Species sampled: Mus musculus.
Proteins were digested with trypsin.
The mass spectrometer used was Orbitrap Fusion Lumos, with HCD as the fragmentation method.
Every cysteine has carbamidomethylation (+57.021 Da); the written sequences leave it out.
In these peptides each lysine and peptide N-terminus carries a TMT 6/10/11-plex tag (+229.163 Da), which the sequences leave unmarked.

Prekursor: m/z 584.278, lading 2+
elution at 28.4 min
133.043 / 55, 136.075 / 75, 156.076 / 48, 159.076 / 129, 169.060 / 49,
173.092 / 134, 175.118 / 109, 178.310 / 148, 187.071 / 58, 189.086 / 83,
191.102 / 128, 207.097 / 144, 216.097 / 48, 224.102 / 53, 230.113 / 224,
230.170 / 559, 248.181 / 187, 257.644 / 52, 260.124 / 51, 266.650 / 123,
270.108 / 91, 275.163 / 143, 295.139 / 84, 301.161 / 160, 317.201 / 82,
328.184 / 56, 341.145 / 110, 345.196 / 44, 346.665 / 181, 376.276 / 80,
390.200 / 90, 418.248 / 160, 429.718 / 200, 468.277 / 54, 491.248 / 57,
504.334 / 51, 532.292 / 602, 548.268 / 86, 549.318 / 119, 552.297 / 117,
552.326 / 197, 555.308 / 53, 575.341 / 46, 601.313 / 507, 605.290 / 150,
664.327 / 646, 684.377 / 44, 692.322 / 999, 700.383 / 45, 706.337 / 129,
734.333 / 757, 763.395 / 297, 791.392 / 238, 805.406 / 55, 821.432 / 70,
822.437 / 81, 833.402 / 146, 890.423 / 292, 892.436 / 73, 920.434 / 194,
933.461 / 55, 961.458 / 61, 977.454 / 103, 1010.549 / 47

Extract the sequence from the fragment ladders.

The precursor at m/z 584.278, charge 2+, has a neutral mass of 1166.541 Da.

b ions: N-terminus first, starting mass one proton (1.007):
b1 390.200: +389.193 = C(+57.02) with the terminal +229.16
b2 491.248: +101.048 = T
b3 548.268: +57.020 = G
b4 605.290: +57.022 = G
b5 734.333: +129.043 = E
b6 833.402: +99.069 = V
b7 890.423: +57.021 = G
b8 961.458: +71.035 = A
Final b -> MH+ less water: 188.08 = perhaps G + M, or S + T (order unknown)

Sequence with mass gaps: CTGGEVGA<188.08>.

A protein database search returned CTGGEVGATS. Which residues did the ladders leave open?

188.08 = TS (calculated 188.080)
Its calculated mass is 1166.544 Da, and the precursor gives 1166.541.

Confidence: 0.99
Peak assignments:
  734.33 b(5)
  230.17 cleaved tag
  890.42 b(7)
  605.29 b(4)
  833.40 b(6)
  207.10 y(2)
  706.34 a(5)
  390.20 b(1)
  548.27 b(3)
  189.09 y(2)-H2O
  961.46 b(8)
  491.25 b(2)
  805.41 a(6)
  133.04 imm(C(cam))
  933.46 a(8)
  260.12 y(3)-H2O